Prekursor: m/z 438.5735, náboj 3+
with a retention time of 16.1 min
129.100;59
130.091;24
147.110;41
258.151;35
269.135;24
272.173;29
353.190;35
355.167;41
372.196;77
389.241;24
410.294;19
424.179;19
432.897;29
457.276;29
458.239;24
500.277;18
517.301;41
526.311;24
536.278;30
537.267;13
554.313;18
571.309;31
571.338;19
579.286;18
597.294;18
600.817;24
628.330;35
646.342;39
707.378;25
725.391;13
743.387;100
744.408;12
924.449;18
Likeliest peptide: LKTNNPEQLEK, 99%
PTMs: none
Calculated monoisotopic mass: 1312.6987 Da
Error: -0.0 ppm
Cleavages seen: 7 of 10
Measured neutral mass: 1312.699 Da
Assignments: y1 at 147.110, y6++ at 372.196, y3 at 389.241, precursor-NH3+++ at 432.897, b4 at 457.276, int(KTNN) at 458.239, y4-NH3 at 500.277, y4 at 517.301, b5 at 571.309, y10++ at 600.817, y5-H2O at 628.330, y5 at 646.342, y6-H2O at 725.391, y6 at 743.387

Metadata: Protease for the digest: trypsin. Instrument: TripleTOF 5600.